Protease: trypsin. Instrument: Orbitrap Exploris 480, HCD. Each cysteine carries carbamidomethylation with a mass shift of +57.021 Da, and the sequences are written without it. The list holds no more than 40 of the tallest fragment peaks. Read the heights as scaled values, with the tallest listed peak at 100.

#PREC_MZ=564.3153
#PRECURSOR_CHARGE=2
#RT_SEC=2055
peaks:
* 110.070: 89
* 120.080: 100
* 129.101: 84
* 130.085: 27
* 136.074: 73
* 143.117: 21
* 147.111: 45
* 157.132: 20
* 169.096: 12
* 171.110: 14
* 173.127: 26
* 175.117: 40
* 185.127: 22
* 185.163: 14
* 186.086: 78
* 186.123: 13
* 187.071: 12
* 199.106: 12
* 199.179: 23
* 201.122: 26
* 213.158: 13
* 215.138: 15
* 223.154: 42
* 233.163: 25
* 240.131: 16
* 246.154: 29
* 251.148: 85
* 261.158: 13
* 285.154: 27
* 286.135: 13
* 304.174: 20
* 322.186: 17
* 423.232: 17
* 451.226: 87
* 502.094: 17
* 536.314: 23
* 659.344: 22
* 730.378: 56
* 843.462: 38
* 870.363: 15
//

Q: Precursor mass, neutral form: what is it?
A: The m/z less the proton mass (1.00728), all multiplied by 2, is 1126.616 Da.

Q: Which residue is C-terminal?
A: Arginine (R)

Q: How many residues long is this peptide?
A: Residue count: 11.

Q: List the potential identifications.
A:
1. ANVLAALNDAR: confident

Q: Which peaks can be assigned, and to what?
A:
186.09,b2
730.38,y7
175.12,y1
843.46,y8
246.15,y2
285.15,b3
659.34,y6

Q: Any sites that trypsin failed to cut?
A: There are none.

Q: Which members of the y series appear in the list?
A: y1, y2, y6, y7 and y8.

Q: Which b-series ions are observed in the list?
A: b2 and b3.

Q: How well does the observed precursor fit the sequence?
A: The error is +5.8 ppm, given a calculated m/z of 564.3120.